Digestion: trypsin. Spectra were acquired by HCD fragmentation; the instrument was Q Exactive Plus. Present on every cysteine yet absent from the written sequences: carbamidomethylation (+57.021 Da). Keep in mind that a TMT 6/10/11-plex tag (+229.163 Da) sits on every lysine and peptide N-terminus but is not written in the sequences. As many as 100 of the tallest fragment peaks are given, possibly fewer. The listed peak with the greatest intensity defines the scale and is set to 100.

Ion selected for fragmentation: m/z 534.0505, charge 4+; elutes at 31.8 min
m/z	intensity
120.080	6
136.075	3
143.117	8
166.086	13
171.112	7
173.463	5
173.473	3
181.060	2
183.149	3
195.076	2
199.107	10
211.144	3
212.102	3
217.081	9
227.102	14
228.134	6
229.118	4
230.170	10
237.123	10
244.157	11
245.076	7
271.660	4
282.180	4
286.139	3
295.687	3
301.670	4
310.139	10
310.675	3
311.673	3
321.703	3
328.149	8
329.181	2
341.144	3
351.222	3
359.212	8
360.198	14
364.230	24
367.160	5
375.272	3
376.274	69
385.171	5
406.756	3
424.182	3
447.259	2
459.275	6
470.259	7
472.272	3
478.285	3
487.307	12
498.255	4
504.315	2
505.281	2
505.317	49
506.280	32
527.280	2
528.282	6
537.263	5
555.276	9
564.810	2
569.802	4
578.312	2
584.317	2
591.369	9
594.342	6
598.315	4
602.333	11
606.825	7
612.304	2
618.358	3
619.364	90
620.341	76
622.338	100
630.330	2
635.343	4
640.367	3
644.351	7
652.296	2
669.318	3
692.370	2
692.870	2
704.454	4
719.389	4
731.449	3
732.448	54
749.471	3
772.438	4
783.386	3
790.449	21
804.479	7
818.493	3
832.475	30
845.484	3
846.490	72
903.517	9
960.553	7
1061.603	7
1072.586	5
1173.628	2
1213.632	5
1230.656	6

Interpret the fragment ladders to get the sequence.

Precursor record: m/z 534.0505 | charge 4+ | neutral mass 2132.173 Da.

y ladder as read from the C-terminus, with water plus a proton (19.018) as the base:
y1 376.274: +357.256 = K(+229.16)
y2 505.317: +129.043 = E
y3 620.341: +115.024 = D
y5 790.449: +170.108 = possibly A + V, or G + L/I (order not shown)
y7 960.553: +170.104 = possibly A + V, or G + L/I (order not shown)
y8 1061.603: +101.050 = T
Remaining mass between the last y ion and MH+: 1071.58 = residues not identified by this step

b ions: N-terminus first, starting mass one proton (1.007):
b1 359.212: +358.205 = E with the terminal +229.16
b2 506.280: +147.068 = F
b3 619.364: +113.084 = L/I
b4 732.448: +113.084 = L/I
b5 846.490: +114.042 = N
b7 1072.586: +226.096 = possibly E + P (order not shown)
b8 1173.628: +101.042 = T
b9 1230.656: +57.028 = G

b 1230.656 plus y 790.449 differs from the neutral mass plus two protons by 113.08 = L/I

Result: EFLLN(226.096 Da)TGL(170.108 Da)DEK, incomplete where a mass is shown. Any L could be I.

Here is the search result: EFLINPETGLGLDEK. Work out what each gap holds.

The gap of 226.096 is PE, calculated 226.095.
The gap of 170.108 is GL, calculated 170.106.
Its calculated mass is 2132.177 Da, and the precursor gives 2132.173.

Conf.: 99%
Fragment ions: immonium F = 120.08 | internal GL-CO = 143.12 | internal GL = 171.11 | internal PE-CO = 199.11 | internal NP = 212.10 | internal DE-CO = 217.08 | internal PE = 227.10 | internal IN = 228.13 | internal LD = 229.12 | whole tag = 230.17 | y2-H2O²⁺ = 244.16 | internal DE = 245.08 | internal GLD = 286.14 | y3-H2O²⁺ = 301.67 | internal PET-H2O = 310.14 | y3²⁺ = 310.68 | internal PET = 328.15 | internal TGLG = 329.18 | internal NPE = 341.14 | b1 = 359.21 | y1 = 376.27 | internal PETG = 385.17 | y7-NH3²⁺ = 472.27 | a2 = 478.29 | y2-H2O = 487.31 | internal PETGL = 498.26 | y2 = 505.32 | b2 = 506.28 | internal PETGLG = 555.28 | a3 = 591.37 | y3-H2O = 602.33 | b3 = 619.36 | y3 = 620.34 | y10-H2O²⁺ = 635.34 | y10²⁺ = 644.35 | y11-H2O²⁺ = 692.37 | y11-H2O²⁺ iso1 = 692.87 | a4 = 704.45 | b4 = 732.45 | y5-H2O = 772.44 | y5 = 790.45 | a5 = 818.49 | b5 = 846.49 | y7 = 960.55 | y8 = 1061.60 | b7 = 1072.59 | b8 = 1173.63 | b9-NH3 = 1213.63 | b9 = 1230.66